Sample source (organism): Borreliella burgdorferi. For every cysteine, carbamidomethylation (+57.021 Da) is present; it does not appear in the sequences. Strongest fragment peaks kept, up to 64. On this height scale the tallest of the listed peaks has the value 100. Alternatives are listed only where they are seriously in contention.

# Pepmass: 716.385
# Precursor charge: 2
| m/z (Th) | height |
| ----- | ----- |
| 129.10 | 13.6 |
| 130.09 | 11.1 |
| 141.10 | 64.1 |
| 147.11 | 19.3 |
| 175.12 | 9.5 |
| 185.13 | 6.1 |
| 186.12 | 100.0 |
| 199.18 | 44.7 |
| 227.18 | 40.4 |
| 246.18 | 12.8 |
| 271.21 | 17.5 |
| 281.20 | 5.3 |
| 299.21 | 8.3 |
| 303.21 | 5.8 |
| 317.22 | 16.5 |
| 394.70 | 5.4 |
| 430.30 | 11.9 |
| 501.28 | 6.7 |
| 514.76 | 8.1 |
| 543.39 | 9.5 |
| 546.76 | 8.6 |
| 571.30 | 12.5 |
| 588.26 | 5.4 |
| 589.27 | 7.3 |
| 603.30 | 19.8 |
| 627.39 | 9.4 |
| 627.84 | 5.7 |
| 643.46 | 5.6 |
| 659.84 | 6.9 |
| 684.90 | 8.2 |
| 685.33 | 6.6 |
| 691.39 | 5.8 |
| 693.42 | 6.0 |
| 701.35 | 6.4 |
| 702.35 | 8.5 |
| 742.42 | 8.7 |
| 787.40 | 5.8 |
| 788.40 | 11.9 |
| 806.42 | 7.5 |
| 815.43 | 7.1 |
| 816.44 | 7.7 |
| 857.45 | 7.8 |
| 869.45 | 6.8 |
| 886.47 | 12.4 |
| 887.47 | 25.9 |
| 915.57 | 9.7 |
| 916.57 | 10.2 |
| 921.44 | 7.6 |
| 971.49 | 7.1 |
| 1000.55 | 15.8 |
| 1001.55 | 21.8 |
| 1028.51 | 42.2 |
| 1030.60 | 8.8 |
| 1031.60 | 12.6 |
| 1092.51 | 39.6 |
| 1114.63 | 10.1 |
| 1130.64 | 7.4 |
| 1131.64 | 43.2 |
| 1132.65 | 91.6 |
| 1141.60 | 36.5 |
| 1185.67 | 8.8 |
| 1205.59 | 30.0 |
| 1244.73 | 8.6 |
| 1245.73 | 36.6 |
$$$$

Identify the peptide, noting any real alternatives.
ILLGNDDQM(ox)IKR
Match confidence: confident
Next best: none found

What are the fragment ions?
{"175.12": "y1", "303.21": "y2", "691.39": "y5", "806.42": "y6", "921.44": "y7", "1092.51": "y9", "546.76": "y9^2", "1205.59": "y10", "603.30": "y10^2", "659.84": "y11^2", "227.18": "b2", "627.39": "y5-CH4SO", "742.42": "y6-CH4SO", "394.70": "y6-H2O^2", "857.45": "y7-CH4SO", "971.49": "y8-CH4SO", "1028.51": "y9-CH4SO", "514.76": "y9-CH4SO^2", "1141.60": "y10-CH4SO", "571.30": "y10-CH4SO^2", "627.84": "y11-CH4SO^2", "199.18": "a2"}

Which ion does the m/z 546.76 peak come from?
Ion: y9^2. m/z: 546.76. Corresponds to the last 9 residues (GNDDQMIKR), charge 2+.

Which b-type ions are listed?
b2.

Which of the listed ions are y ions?
y1, y2, y5, y6, y7, y9, y10 and y11.